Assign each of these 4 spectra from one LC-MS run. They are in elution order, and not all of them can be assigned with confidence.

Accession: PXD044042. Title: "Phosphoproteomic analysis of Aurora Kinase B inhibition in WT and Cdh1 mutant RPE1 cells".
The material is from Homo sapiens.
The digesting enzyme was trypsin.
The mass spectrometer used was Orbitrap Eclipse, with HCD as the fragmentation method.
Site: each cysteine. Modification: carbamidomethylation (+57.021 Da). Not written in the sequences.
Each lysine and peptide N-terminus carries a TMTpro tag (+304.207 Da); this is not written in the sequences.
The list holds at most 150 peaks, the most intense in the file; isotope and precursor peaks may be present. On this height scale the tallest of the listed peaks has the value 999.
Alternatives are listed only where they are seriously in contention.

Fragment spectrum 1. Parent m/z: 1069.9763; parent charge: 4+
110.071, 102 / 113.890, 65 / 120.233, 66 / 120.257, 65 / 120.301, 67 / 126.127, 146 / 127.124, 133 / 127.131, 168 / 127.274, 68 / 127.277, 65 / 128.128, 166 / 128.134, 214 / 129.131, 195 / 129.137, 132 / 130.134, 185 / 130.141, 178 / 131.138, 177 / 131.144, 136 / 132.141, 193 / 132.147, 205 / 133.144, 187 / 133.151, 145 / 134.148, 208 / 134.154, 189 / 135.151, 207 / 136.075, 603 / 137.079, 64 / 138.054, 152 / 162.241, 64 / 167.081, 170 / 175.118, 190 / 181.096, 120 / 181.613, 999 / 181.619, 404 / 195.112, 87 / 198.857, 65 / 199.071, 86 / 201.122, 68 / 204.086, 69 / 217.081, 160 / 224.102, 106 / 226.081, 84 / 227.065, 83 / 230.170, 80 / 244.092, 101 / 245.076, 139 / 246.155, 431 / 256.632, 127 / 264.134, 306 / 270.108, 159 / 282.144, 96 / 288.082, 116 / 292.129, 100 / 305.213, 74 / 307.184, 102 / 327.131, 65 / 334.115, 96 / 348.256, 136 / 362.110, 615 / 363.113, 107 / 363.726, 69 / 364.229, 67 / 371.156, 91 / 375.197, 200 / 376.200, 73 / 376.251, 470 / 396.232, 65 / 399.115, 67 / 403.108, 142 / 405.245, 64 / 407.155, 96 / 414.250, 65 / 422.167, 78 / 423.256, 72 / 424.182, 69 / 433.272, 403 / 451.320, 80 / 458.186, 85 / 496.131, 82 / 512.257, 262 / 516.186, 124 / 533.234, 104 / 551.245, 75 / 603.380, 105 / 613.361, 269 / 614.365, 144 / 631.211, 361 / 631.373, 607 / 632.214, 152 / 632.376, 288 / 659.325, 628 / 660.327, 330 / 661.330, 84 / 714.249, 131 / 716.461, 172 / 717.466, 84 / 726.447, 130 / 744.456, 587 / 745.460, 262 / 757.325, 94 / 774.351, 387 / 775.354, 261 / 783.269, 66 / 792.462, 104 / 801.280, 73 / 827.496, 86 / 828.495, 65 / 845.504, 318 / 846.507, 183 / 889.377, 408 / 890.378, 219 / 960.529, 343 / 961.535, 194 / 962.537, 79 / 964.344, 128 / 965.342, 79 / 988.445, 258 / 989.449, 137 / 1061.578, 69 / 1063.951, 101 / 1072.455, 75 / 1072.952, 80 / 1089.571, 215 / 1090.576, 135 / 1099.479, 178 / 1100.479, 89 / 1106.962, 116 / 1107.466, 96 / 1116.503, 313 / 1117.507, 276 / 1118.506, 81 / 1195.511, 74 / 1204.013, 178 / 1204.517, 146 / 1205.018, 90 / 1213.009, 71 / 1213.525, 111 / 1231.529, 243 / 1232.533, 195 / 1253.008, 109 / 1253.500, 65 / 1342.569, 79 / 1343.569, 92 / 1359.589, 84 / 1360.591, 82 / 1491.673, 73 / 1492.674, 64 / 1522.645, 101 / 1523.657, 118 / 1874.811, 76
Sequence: AGPTLTDENGDDLGLPPS(+79.97)PGDTSYYQDQVDDFHEAR
How sure: 65%
Close rivals: AGPTLTDENGDDLGLPPSPGDTS(+79.97)YYQDQVDDFHEAR [15%]; AGPTLTDENGDDLGLPPSPGDT(+79.97)SYYQDQVDDFHEAR [10%]
Annotation (first sequence): imm H (110.071) | reporter (126.127) | reporter (127.124) | reporter (127.131) | reporter (128.128) | reporter (128.134) | reporter (129.131) | reporter (129.137) | reporter (130.134) | reporter (130.141) | reporter (131.138) | reporter (131.144) | reporter (132.141) | reporter (132.147) | reporter (133.144) | reporter (133.151) | reporter (134.148) | reporter (134.154) | reporter (135.151) | imm Y (136.075) | imm Y isotope (137.079) | y1+ (175.118) | internal PP (195.112) | internal TD-H2O (199.071) | internal TD (217.081) | internal EN-H2O (226.081) | internal DE-H2O (227.065) | internal EN (244.092) | internal DE (245.076) | y2+ (246.155) | y4++ (256.632) | internal YQ-CO (264.134) | internal PGD (270.108) | internal GDD (288.082) | internal YQ (292.129) | cleaved tag (305.213) | internal YY (327.131) | a1+ (348.256) | internal PPS(+79.97) (362.110) | internal PPS(+79.97) isotope (363.113) | internal PGDT (371.156) | y3+ (375.197) | y3+ isotope (376.200) | b1+ (376.251) | internal YQD (407.155) | b2+ (433.272) | internal DQVD (458.186) | y4+ (512.257) | internal PPS(+79.97)PG (516.186) | a4+ (603.380) | b4-H2O+ (613.361) | b4-H2O+ isotope (614.365) | internal PPS(+79.97)PGD (631.211) | b4+ (631.373) | internal PPS(+79.97)PGD isotope (632.214) | b4+ isotope (632.376) | y5+ (659.325) | y5+ isotope (660.327) | y5+ 2nd isotope (661.330) | a5+ (716.461) | a5+ isotope (717.466) | b5-H2O+ (726.447) | b5+ (744.456) | b5+ isotope (745.460) | y6-NH3+ (757.325) | y6+ (774.351) | y6+ isotope (775.354) | b6-H2O+ (827.496) | b6-H2O+ isotope (828.495) | b6+ (845.504) | b6+ isotope (846.507) | y7+ (889.377) | y7+ isotope (890.378) | b7+ (960.529) | b7+ isotope (961.535) | b7+ 2nd isotope (962.537) | y8+ (988.445) | y8+ isotope (989.449) | a8+ (1061.578) | b8+ (1089.571) | b8+ isotope (1090.576) | y9-NH3+ (1099.479) | y9-NH3+ isotope (1100.479) | y9+ (1116.503) | y9+ isotope (1117.507) | y9+ 2nd isotope (1118.506) | y10+ (1231.529) | y10+ isotope (1232.533) | y11-NH3+ (1342.569) | y11-NH3+ isotope (1343.569) | y11+ (1359.589) | y11+ isotope (1360.591) | y12+ (1522.645) | y12+ isotope (1523.657)

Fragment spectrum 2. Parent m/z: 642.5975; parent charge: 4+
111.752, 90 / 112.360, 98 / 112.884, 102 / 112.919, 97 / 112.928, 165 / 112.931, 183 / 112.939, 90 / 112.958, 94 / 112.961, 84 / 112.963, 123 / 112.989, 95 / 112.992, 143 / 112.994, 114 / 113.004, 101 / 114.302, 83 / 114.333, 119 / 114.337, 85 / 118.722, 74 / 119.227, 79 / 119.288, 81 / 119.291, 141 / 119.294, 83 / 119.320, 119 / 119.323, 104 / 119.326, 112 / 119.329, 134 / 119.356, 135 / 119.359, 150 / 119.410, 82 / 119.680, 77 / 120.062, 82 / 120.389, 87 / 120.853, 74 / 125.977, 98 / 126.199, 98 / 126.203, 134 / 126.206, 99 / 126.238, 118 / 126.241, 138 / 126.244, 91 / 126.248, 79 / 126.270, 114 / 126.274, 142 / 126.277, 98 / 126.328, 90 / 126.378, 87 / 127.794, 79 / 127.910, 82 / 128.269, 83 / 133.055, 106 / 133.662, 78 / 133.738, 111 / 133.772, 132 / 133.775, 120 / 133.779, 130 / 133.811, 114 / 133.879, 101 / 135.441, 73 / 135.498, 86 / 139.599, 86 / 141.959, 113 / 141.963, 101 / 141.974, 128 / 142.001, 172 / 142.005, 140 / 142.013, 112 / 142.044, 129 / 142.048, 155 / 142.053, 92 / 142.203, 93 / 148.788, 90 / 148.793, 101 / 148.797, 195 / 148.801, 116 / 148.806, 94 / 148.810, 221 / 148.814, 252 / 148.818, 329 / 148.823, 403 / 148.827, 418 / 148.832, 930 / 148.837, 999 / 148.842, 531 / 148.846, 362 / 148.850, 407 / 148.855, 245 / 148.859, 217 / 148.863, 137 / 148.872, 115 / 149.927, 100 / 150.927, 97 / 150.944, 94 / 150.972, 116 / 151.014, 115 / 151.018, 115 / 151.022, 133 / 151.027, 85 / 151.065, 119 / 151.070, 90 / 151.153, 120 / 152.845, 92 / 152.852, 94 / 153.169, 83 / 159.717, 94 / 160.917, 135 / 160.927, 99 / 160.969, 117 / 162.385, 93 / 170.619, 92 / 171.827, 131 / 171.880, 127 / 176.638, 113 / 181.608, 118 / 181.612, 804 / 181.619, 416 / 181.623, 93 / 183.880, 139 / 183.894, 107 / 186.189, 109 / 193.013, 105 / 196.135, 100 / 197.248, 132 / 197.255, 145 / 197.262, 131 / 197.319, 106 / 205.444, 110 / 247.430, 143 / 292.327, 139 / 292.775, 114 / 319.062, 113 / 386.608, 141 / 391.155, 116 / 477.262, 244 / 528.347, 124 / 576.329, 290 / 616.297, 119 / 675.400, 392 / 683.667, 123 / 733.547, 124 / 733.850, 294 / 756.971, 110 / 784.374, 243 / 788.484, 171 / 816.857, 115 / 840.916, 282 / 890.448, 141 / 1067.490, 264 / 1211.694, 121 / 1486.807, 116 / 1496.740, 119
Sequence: GDVVIVLTGWRPGSGFTNTMR
How sure: 90%
Annotation: b2+ (477.262) | b3+ (576.329) | b4+ (675.400) | y13++ (733.850) | y14++ (784.374) | b5+ (788.484) | y15++ (840.916) | y16++ (890.448) | y10+ (1067.490)

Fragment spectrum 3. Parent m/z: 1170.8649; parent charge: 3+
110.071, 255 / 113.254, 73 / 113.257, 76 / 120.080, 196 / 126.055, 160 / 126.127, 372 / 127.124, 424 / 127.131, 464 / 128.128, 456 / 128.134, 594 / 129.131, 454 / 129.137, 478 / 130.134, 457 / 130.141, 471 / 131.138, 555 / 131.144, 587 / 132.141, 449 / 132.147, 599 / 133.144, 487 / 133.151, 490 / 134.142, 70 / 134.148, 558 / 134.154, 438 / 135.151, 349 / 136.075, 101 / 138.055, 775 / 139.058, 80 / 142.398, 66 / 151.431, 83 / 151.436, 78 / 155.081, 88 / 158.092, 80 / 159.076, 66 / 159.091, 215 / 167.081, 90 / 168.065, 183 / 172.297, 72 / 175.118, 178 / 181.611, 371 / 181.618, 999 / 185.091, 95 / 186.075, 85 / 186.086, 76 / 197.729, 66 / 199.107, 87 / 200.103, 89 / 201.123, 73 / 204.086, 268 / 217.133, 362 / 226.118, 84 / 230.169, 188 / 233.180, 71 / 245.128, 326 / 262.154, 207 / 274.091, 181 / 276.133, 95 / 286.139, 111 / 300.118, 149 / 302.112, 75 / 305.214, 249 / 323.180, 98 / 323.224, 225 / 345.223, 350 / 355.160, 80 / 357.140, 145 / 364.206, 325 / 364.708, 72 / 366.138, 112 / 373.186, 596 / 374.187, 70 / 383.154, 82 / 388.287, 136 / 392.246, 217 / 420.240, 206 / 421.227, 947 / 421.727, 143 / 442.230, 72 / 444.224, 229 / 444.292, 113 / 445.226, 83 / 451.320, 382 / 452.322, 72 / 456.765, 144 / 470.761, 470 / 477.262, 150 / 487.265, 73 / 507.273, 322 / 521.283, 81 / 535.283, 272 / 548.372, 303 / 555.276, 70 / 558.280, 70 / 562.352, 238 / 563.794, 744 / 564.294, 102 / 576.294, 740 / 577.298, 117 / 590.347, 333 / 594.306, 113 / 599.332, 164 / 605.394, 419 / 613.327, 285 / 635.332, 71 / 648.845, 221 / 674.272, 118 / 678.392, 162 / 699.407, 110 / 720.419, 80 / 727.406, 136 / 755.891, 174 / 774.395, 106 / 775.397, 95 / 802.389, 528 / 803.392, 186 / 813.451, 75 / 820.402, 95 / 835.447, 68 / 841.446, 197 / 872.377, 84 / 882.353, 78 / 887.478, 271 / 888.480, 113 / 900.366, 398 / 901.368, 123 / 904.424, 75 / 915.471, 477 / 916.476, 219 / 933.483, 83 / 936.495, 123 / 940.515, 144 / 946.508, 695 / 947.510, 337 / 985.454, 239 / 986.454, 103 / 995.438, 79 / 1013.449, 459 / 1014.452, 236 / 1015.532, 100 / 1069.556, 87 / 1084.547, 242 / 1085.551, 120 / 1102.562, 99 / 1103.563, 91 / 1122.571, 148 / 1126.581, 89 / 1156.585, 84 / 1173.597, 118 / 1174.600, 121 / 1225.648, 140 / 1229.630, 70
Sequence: SDS(+79.97)PEIPFQAAAGPSDGLDASS(+79.97)PGNSFVGLR
How sure: 85%
Close rivals: SDS(+79.97)PEIPFQAAAGPSDGLDAS(+79.97)SPGNSFVGLR [5%]
Annotation (first sequence): imm F (120.080) | reporter (126.127) | reporter (127.124) | reporter (127.131) | reporter (128.128) | reporter (128.134) | reporter (129.131) | reporter (129.137) | reporter (130.134) | reporter (130.141) | reporter (131.138) | reporter (131.144) | reporter (132.141) | reporter (132.147) | reporter (133.144) | reporter (133.151) | reporter (134.142) | reporter (134.148) | reporter (134.154) | reporter (135.151) | y1-NH3+ (158.092) | y1+ (175.118) | internal AAG (200.103) | internal AGP (226.118) | internal DGL (286.139) | internal PSD (300.118) | cleaved tag (305.214) | y3+ (345.223) | internal GPSD (357.140) | internal PFQ (373.186) | internal PFQ isotope (374.187) | b1+ (392.246) | internal PFQA (444.224) | y4+ (444.292) | internal PFQA isotope (445.226) | b2+ (507.273) | b3-H3PO4+ (576.294) | b3-H3PO4+ isotope (577.298) | b3+ (674.272) | y6+ (678.392) | b5-H3PO4+ (802.389) | b5-H3PO4+ isotope (803.392) | b5-H2O+ (882.353) | b5+ (900.366) | b5+ isotope (901.368) | b6-H3PO4+ (915.471) | b6-H3PO4+ isotope (916.476) | y9+ (946.508) | y9+ isotope (947.510) | a6+ (985.454) | a6+ isotope (986.454) | b6-H2O+ (995.438) | b6+ (1013.449) | b6+ isotope (1014.452) | y10-H3PO4+ (1015.532) | y11-H3PO4+ (1102.562) | y11-H3PO4+ isotope (1103.563) | y12-H3PO4+ (1173.597) | y12-H3PO4+ isotope (1174.600)

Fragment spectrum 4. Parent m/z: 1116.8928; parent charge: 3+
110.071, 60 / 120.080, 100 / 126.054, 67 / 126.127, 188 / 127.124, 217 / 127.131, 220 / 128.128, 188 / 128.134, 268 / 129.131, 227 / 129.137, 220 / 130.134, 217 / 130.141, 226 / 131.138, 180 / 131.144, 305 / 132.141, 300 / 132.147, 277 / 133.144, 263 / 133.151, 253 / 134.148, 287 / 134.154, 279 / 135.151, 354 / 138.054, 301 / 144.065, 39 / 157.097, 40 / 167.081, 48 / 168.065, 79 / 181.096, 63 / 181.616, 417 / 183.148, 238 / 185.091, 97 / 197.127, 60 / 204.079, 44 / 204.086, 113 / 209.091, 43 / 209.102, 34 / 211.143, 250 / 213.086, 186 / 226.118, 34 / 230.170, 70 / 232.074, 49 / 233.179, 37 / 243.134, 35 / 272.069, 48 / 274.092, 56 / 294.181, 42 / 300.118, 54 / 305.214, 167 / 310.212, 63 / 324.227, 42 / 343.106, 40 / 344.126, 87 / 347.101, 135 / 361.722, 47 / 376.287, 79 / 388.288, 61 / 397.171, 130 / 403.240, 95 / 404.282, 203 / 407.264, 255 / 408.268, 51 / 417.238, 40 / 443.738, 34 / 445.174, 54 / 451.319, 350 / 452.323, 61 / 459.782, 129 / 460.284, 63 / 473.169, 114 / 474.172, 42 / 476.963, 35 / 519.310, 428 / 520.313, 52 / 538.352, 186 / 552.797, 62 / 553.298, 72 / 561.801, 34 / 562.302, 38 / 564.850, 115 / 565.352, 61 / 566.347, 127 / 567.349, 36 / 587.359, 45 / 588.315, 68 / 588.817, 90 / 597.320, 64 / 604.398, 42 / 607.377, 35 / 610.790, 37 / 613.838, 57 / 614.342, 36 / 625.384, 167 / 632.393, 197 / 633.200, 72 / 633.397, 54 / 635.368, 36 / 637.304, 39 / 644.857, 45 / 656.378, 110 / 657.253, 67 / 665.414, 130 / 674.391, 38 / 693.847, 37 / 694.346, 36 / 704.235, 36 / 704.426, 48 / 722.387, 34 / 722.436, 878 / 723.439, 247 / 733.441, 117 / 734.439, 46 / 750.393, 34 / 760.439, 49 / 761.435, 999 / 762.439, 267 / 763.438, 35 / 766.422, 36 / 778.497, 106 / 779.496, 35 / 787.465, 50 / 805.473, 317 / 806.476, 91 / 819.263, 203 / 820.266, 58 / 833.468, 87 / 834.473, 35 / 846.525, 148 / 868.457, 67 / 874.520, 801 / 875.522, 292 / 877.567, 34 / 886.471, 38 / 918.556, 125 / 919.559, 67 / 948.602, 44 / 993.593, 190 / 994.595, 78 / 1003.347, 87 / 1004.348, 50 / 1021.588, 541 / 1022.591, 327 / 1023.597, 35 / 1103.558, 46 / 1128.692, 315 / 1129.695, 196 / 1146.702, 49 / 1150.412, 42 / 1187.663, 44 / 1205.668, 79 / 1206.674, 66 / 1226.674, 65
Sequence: VDLELFPSPDMECADVPLLT(+79.97)PSSK
How sure: 99%
Annotation: imm F (120.080) | reporter (126.127) | reporter (127.124) | reporter (127.131) | reporter (128.128) | reporter (128.134) | reporter (129.131) | reporter (129.137) | reporter (130.134) | reporter (130.141) | reporter (131.138) | reporter (131.144) | reporter (132.141) | reporter (132.147) | reporter (133.144) | reporter (133.151) | reporter (134.148) | reporter (134.154) | reporter (135.151) | internal PS-CO (157.097) | internal PS-H2O (167.081) | internal PL-CO (183.148) | internal PS (185.091) | internal VP (197.127) | internal CA-CO (204.079) | internal PL (211.143) | internal PD (213.086) | internal CA (232.074) | internal LE (243.134) | internal SPD (300.118) | cleaved tag (305.214) | internal VPL (310.212) | internal PLL (324.227) | internal PDM (344.126) | internal CAD (347.101) | y4++ (361.722) | a1+ (376.287) | internal PSPD (397.171) | y5-H3PO4++ (403.240) | b1+ (404.282) | y1+ (451.319) | y1+ isotope (452.323) | y6-H3PO4++ (459.782) | y6-H3PO4++ isotope (460.284) | internal PDME (473.169) | internal PDME isotope (474.172) | b2+ (519.310) | b2+ isotope (520.313) | y2+ (538.352) | y8-H3PO4++ (564.850) | y8-H3PO4++ isotope (565.352) | a3+ (604.398) | y3-H2O+ (607.377) | y8++ (613.838) | y8++ isotope (614.342) | y3+ (625.384) | b3+ (632.393) | internal PDMEC (633.200) | b3+ isotope (633.397) | internal PSPDME (657.253) | internal PDMECA (704.235) | y4-H2O+ (704.426) | y4+ (722.436) | y4+ isotope (723.439) | a4+ (733.441) | a4+ isotope (734.439) | b4+ (761.435) | b4+ isotope (762.439) | b4+ 2nd isotope (763.438) | y5-H3PO4+ (805.473) | y5-H3PO4+ isotope (806.476) | a5+ (846.525) | b5+ (874.520) | b5+ isotope (875.522) | y6-H3PO4+ (918.556) | y6-H3PO4+ isotope (919.559) | a6+ (993.593) | a6+ isotope (994.595) | b6+ (1021.588) | b6+ isotope (1022.591) | b6+ 2nd isotope (1023.597) | y8-H3PO4+ (1128.692) | y8-H3PO4+ isotope (1129.695) | b8-H2O+ (1187.663) | b8+ (1205.668) | b8+ isotope (1206.674) | y8+ (1226.674)